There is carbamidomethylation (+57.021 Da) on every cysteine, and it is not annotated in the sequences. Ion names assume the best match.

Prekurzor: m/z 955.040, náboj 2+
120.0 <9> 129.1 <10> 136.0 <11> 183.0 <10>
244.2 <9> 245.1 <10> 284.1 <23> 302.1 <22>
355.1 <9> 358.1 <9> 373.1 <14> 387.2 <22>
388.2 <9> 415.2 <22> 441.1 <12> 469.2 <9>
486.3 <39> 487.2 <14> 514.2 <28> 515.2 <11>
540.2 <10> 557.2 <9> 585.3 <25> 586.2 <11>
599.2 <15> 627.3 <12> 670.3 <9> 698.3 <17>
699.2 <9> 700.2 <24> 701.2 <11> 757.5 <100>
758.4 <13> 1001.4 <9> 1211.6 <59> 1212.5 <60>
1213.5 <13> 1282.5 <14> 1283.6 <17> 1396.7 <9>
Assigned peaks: y10 at 1211.6, a5 at 486.3, b5 at 514.2, y4-H2O at 585.3, y5 at 700.2, b3-H2O at 284.1, a4 at 387.2, b4 at 415.2, b3 at 302.1, b7 or y12²⁺ at 698.3, a6 at 599.2, y11 at 1282.5, b6 at 627.3, b5 iso1 at 515.2, y5 iso1 at 701.2, y8 at 1001.4, immonium F at 120.0, a7 at 670.3
Suggested sequence: GPFLVIAPLSTIPNWQR - high, 90%
Mods: none | Elemental formula: C91H141N23O22 | Matched intensity: 49% | Bond coverage: 7 of 16 | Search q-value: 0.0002

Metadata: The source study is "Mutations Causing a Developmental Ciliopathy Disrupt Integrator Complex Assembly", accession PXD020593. The study's record names Drosophila melanogaster and Homo sapiens. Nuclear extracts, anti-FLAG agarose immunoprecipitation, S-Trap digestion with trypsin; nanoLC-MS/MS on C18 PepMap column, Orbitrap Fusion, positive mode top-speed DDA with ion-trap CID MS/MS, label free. Sample conditions: strain: S2. The protein sample was treated with trypsin for digestion. Analysis was carried out on Orbitrap Fusion. Fragment m/z values are accurate only to about 0.5.